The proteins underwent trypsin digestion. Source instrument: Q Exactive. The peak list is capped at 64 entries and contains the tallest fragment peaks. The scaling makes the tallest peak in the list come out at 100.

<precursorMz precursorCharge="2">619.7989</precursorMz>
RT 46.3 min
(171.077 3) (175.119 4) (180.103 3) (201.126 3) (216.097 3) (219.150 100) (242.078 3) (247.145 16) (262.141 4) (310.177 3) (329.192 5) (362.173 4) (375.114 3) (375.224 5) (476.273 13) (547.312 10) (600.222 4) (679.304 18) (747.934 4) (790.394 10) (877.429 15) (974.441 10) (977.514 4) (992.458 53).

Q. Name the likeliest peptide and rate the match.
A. FVDSGDAATLDK, probability 99%

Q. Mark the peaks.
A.
a2: 219.150
y10: 992.458
b2: 247.145
y9: 877.429
y4: 476.273
y10-H2O: 974.441
y8: 790.394
y5: 547.312
y3: 375.224
y2: 262.141
b3: 362.173
internal DSGD: 375.114

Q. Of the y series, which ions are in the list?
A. y2, y3, y4, y5, y8, y9 and y10.